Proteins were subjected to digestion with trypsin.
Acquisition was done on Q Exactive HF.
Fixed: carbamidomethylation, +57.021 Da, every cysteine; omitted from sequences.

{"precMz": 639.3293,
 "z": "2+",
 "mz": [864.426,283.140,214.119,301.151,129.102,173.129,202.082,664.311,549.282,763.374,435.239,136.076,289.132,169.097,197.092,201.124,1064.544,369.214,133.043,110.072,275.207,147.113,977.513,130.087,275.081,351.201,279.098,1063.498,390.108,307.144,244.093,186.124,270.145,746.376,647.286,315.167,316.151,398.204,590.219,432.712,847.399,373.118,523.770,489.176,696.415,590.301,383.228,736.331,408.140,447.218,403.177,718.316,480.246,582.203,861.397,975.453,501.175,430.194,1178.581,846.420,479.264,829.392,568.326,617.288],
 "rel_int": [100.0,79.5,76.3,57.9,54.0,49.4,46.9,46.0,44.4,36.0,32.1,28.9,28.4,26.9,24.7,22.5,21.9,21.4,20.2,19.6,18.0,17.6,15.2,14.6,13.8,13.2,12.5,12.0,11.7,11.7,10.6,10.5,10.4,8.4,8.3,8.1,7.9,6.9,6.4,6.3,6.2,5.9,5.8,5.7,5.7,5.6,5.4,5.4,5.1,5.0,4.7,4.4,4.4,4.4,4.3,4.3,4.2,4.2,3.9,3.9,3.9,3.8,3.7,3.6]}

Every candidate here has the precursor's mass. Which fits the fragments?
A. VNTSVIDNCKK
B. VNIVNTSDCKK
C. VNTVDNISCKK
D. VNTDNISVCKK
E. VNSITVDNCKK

Selected: E, VNSITVDNCKK.

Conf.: secure, 99%
Fragment matches: 129.102 y1-H2O | 130.087 y1-NH3 | 133.043 imm(C(cam)) | 147.113 y1 | 173.129 int SI-CO | 186.124 a2 | 197.092 b2-NH3 | 201.124 int SI | 202.082 int NS | 214.119 b2 | 275.081 int NC | 275.207 y2 | 283.140 b3-H2O | 289.132 int CK | 301.151 b3 | 315.167 int NSI | 316.151 int TVD | 390.108 int DNC | 403.177 int NCK | 430.194 int TVDN | 432.712 y7^2 | 435.239 y3 | 480.246 y8-H2O^2 | 489.176 int VDNC | 523.770 y9-H2O^2 | 549.282 y4 | 647.286 y5-NH3 | 664.311 y5 | 763.374 y6 | 846.420 y7-H2O | 847.399 y7-NH3 | 864.426 y7 | 977.513 y8 | 1064.544 y9 | 1178.581 y10